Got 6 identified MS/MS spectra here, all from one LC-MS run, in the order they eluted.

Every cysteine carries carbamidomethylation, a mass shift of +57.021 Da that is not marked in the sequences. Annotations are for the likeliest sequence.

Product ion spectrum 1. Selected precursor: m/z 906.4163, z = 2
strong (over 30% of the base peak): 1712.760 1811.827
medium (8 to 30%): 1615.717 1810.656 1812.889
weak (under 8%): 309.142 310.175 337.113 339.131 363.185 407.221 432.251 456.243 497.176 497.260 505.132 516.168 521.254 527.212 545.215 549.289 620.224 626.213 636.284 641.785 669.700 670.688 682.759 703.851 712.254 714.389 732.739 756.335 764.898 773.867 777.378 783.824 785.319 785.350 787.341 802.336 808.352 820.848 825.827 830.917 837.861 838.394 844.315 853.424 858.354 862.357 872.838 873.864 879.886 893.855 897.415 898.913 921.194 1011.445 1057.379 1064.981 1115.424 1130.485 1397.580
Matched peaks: {"363.185": "y3", "521.254": "y5", "636.284": "y6", "808.352": "y14^2", "897.415": "prec-H2O^2", "1615.717": "y14", "1712.760": "y15", "1811.827": "prec"}
Possible identities:
1) VPPDTFFDKEDGTTDK (high, 90%)
Theoretical neutral mass: 1810.8261 Da
Matched intensity: 50%
Residues whose order the peaks leave open: P3-E10, G12-T13, T14-K16

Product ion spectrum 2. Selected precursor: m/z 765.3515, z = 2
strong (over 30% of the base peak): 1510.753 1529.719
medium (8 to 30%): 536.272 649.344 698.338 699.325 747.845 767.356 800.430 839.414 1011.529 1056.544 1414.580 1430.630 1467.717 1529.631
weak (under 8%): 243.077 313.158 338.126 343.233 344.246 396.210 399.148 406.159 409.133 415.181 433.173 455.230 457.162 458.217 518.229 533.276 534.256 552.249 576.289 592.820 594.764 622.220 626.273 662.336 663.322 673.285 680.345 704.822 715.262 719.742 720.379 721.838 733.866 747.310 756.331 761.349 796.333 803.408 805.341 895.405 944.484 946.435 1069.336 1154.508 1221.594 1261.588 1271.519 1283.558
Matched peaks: {"673.285": "b6-H2O", "839.414": "y7", "1154.508": "y10", "1283.558": "y11", "1430.630": "y12"}
Possible identities:
1) VFEEGEYATLEDK (high, 90%)
Theoretical neutral mass: 1528.6933 Da
Matched intensity: 8%
Residues whose order the peaks leave open: E4-E6, Y7-K13

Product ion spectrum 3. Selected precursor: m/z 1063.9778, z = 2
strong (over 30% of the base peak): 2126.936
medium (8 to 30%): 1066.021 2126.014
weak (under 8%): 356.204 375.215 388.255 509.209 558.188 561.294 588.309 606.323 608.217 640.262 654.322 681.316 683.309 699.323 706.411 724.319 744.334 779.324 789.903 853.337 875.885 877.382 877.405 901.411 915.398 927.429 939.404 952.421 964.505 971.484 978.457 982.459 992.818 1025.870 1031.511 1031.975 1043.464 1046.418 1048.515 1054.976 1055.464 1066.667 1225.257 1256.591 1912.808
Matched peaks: {"388.255": "y4", "588.309": "y6-H2O", "606.323": "y6", "724.319": "b7", "853.337": "b8-H2O", "964.505": "y9", "1031.975": "prec-CH4SO^2", "1054.976": "prec-H2O^2", "1055.464": "prec-NH3^2", "1256.591": "y11", "1912.808": "y17", "2126.936": "prec"}
Possible identities:
1) LTYSDSGM(ox)YECVVSMAGLK (high, 90%)
Theoretical neutral mass: 2125.9370 Da
Matched intensity: 62%
Residues whose order the peaks leave open: L1-T2, Y3-G7, Y9-E10, C11-V13, S14-M15, A16-K19

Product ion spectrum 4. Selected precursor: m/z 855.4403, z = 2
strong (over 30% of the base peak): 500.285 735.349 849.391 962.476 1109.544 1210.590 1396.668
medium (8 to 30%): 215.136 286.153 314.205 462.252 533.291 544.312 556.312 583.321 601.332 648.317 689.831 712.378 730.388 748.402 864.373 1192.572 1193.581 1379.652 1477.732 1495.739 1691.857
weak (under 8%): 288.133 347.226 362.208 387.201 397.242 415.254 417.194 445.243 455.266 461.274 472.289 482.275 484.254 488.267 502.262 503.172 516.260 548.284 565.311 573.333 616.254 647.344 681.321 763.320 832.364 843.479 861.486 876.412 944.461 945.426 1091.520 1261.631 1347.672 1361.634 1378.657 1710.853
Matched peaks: {"215.136": "b2", "286.153": "internal-VW", "288.133": "internal-WT", "314.205": "b3", "347.226": "y3", "362.208": "internal-TFI", "387.201": "internal-VWT", "462.252": "y4", "472.289": "a4", "482.275": "b4-H2O", "500.285": "b4", "516.260": "y5-NH3", "533.291": "y5", "548.284": "internal-WTFI", "573.333": "a5", "583.321": "b5-H2O", "601.332": "b5", "648.317": "y6", "689.831": "y12-H2O^2", "730.388": "b6-H2O", "735.349": "y7", "748.402": "b6", "832.364": "y8-NH3", "843.479": "b7-H2O", "849.391": "y8", "861.486": "b7", "944.461": "y9-H2O", "962.476": "y9", "1109.544": "y10", "1192.572": "y11-H2O", "1193.581": "y11-H2O 13C", "1210.590": "y11", "1378.657": "y12-H2O", "1379.652": "y12-NH3", "1396.668": "y12", "1477.732": "y13-H2O", "1495.739": "y13"}
Possible identities:
1) TLVWTFINSDADLSK (very high, 99%)
Theoretical neutral mass: 1708.8672 Da
Matched intensity: 84%
Residues whose order the peaks leave open: T1-L2, L13-K15

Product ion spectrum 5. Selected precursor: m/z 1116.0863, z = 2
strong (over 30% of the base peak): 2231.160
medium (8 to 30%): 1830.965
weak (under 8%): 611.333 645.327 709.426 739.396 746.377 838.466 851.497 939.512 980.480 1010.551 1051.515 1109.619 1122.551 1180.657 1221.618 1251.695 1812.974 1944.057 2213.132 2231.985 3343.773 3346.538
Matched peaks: {"611.333": "b6", "645.327": "y6", "739.396": "b7", "746.377": "y7", "838.466": "b8", "939.512": "b9", "980.480": "y9", "1010.551": "b10", "1051.515": "y10", "1109.619": "b11", "1122.551": "y11", "1180.657": "b12", "1221.618": "y12", "1251.695": "b13", "1830.965": "y18", "1944.057": "y19", "2231.160": "prec"}
Possible identities:
1) TGELPLQVTAVAASFTGQDAVR (very high, 99%)
Theoretical neutral mass: 2230.1594 Da
Matched intensity: 92%
Residues whose order the peaks leave open: T1-E3, P5-L6, S14-F15, G17-R22

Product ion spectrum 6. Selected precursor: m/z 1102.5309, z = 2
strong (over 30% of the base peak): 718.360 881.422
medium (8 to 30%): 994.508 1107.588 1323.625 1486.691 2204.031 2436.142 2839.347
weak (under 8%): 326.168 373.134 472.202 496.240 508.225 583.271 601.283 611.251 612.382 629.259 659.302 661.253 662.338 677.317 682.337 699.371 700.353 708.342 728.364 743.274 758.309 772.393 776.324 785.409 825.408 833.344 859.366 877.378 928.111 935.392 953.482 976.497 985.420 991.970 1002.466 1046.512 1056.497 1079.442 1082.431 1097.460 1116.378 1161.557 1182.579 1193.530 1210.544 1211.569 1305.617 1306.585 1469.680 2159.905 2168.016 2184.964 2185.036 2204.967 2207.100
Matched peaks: {"508.225": "y5", "601.283": "internal-PLDSTS", "611.251": "b5-H2O", "629.259": "b5", "700.353": "y7-H2O", "718.360": "y7", "758.309": "b6-H2O", "776.324": "b6", "859.366": "b7-H2O", "877.378": "b7", "881.422": "y8", "976.497": "y9-H2O", "994.508": "y9", "1079.442": "b9-H2O", "1097.460": "b9", "1107.588": "y10", "1210.544": "b10", "1305.617": "b11-H2O", "1306.585": "b11-NH3", "1323.625": "b11", "1469.680": "b12-NH3", "1486.691": "b12", "2204.031": "prec"}
Possible identities:
1) YNYSTFTGYLLYPLDSTSV (high, 90%)
Theoretical neutral mass: 2203.0361 Da
Matched intensity: 67%
Residues whose order the peaks leave open: Y1-T5, G8-Y9, P13-L14, D15-V19

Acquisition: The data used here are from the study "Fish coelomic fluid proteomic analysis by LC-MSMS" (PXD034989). The protein sample was treated with trypsin for digestion. Recorded on timsTOF Pro.